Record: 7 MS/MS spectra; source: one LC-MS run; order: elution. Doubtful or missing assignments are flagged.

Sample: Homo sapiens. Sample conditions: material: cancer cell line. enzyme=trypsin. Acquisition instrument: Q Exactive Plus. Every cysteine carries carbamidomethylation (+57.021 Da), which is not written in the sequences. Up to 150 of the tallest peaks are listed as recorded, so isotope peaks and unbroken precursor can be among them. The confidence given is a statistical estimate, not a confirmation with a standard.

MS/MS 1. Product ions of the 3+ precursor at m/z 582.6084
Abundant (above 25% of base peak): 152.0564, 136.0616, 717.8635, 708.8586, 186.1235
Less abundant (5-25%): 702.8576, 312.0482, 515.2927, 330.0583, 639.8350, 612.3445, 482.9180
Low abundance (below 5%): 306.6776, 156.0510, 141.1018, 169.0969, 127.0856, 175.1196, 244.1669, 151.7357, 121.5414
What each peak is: {"175.12": "y1", "186.12": "a2", "306.68": "y6++", "515.29": "y5", "612.34": "y6", "639.84": "y11++", "717.86": "y13-H3PO4++"}
Likeliest peptide: NVSS(ph)PHREFPPATAR
Match probability: 0.75
Runners-up: NVS(ph)SPHREFPPATAR, probability 0.15
Observed mass: 1744.803 Da

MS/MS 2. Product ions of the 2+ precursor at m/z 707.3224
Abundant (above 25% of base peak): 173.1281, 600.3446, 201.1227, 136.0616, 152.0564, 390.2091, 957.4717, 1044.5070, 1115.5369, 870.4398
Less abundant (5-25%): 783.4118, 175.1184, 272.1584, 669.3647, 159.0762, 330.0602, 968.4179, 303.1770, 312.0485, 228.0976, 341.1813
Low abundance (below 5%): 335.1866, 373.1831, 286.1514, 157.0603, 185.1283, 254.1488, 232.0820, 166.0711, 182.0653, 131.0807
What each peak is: {"131.08": "internal-AS-CO", "159.08": "internal-AS", "173.13": "a2", "175.12": "y1", "185.13": "internal-LA", "201.12": "b2", "254.15": "b3-H2O", "272.16": "b3", "286.15": "y2-NH3", "303.18": "y2", "335.19": "y6-H3PO4++", "341.18": "b4-H2O", "373.18": "y3-NH3", "390.21": "y3", "600.34": "y5", "669.36": "y6-H3PO4", "783.41": "y7-H3PO4", "870.44": "y8-H3PO4", "957.47": "y9-H3PO4", "968.42": "y8", "1044.51": "y10-H3PO4", "1115.54": "y11-H3PO4"}
Likeliest peptide: SLASSSNS(ph)PISQR
Match probability: 0.99
Runners-up: -
Monoisotopic mass: 1412.6297 Da | Observed mass: 1412.630 Da | Cleavage: one end was not made by the enzyme | Stretches of unproven order: S1-L2, S6-S8, P9-I10

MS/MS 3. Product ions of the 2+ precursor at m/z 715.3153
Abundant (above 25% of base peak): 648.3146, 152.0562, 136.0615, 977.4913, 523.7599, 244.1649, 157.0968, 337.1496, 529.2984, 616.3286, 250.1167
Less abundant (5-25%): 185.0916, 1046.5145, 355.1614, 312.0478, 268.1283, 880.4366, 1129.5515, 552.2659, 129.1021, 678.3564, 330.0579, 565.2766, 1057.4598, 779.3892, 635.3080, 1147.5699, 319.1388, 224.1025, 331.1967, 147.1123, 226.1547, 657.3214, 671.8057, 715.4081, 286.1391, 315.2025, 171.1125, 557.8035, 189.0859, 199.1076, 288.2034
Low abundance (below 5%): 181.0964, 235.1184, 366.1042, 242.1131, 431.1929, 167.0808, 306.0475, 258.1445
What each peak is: {"129.10": "y1-H2O", "147.11": "y1", "157.10": "a2", "167.08": "b2-H2O", "171.11": "internal-PT-CO", "181.10": "internal-PT-H2O", "185.09": "b2", "189.09": "internal-TS", "199.11": "internal-PT", "226.15": "y2-H2O", "244.16": "y2", "258.14": "a3", "268.13": "b3-H2O", "286.14": "b3", "331.20": "y3", "355.16": "b4-H3PO4", "366.10": "internal-PTS(ph)", "523.76": "y10-H3PO4++", "529.30": "y5", "616.33": "y6", "779.39": "y7", "880.44": "y8", "977.49": "y9", "1046.51": "y10-H3PO4", "1147.57": "y11-H3PO4"}
Likeliest peptide: SPTS(ph)PTYSPTSPK
Match probability: 0.99
Runners-up: -
Monoisotopic mass: 1428.6174 Da | Observed mass: 1428.616 Da | Cleavage: one end was not made by the enzyme | Stretches of unproven order: S1-P2, P9-T10

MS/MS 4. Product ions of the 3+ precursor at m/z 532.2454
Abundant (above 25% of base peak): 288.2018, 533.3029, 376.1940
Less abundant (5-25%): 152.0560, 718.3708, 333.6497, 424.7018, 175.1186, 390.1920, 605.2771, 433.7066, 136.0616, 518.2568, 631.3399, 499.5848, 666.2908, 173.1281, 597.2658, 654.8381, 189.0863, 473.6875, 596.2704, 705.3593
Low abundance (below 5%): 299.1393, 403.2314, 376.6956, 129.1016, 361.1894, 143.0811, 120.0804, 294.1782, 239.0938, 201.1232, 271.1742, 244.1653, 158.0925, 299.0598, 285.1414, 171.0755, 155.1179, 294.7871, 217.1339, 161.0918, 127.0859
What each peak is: {"158.09": "y1-NH3", "161.09": "a2", "171.08": "b2-H2O", "173.13": "internal-LS-CO", "175.12": "y1", "189.09": "b2", "201.12": "internal-LS", "271.17": "y2-NH3", "288.20": "y2", "299.14": "b5++", "333.65": "b6-H3PO4++", "390.19": "b7-H3PO4++", "403.23": "y3", "433.71": "b8-H3PO4++", "473.69": "b8-H2O++", "499.58": "prec-H3PO4+++", "518.26": "y4", "605.28": "b11-H3PO4++", "631.34": "y5", "654.84": "y11-H3PO4++", "666.29": "b6-H3PO4", "705.36": "y12-H3PO4++", "718.37": "y6"}
Likeliest peptide: STDRHS(ph)LSLDDIR
Match probability: 0.99
Runners-up: -
Monoisotopic mass: 1593.7148 Da | Observed mass: 1593.714 Da | Cleavage: one end was not made by the enzyme | Stretches of unproven order: S1-T2, D3-H5, S6-L7

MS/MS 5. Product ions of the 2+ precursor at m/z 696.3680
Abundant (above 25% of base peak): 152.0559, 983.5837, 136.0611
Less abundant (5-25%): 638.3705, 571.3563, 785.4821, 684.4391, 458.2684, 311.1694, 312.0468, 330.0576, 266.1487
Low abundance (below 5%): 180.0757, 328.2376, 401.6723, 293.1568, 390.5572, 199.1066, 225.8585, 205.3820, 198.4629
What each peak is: {"311.17": "b3-H3PO4", "458.27": "y4", "571.36": "y5", "684.44": "y6", "785.48": "y7", "983.58": "y9"}
Likeliest peptide: QS(ph)LPTTLLSPVR
Match probability: 0.90
Runners-up: -
Monoisotopic mass: 1390.7221 Da | Observed mass: 1390.721 Da | Cleavage: one end was not made by the enzyme | Stretches of unproven order: Q1-L3, P4-T5, S9-R12

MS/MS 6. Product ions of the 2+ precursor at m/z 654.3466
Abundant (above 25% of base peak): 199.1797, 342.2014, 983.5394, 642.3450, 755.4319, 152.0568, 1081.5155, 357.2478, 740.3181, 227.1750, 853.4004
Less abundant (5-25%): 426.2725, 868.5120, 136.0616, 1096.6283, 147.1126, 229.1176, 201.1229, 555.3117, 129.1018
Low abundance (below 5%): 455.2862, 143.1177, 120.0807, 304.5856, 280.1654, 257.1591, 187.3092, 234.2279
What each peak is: {"129.10": "y1-H2O", "147.11": "y1", "199.18": "a2", "201.12": "internal-IS", "227.18": "b2", "229.12": "internal-LD", "342.20": "b3", "357.25": "y3", "426.27": "y4-H3PO4", "455.29": "b4", "555.31": "y5-H3PO4", "642.35": "y6-H3PO4", "740.32": "y6", "755.43": "y7-H3PO4", "853.40": "y7", "868.51": "y8-H3PO4", "983.54": "y9-H3PO4", "1081.52": "y9", "1096.63": "y10-H3PO4"}
Likeliest peptide: ILDLISES(ph)PIK
Match probability: 0.98
Runners-up: -
Monoisotopic mass: 1306.6785 Da | Observed mass: 1306.679 Da | Cleavage: one end was not made by the enzyme | Stretches of unproven order: S6-S8, P9-I10

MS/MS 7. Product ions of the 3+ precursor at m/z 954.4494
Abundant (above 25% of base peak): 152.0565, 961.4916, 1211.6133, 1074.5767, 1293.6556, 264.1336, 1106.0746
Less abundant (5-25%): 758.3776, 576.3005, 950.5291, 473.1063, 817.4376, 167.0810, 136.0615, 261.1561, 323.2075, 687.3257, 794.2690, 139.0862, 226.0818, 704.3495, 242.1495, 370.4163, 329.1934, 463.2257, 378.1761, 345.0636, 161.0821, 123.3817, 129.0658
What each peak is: {"261.16": "y2", "323.21": "internal-PPK", "576.30": "y5", "687.33": "y6-NH3", "704.35": "y6", "817.44": "y7", "961.49": "y9", "1074.58": "y10"}
Likeliest peptide: SSS(ph)PPGGPPKPGSQLDSMLGSLQSDLNK
Match probability: 0.25
Runners-up: SSSPPGGPPKPGS(ph)QLDSMLGSLQSDLNK, probability 0.10; SSSPPGGPPKPGSQLDS(ph)MLGSLQSDLNK, probability 0.10; SS(ph)SPPGGPPKPGSQLDSMLGSLQSDLNK, probability 0.05
Observed mass: 2860.326 Da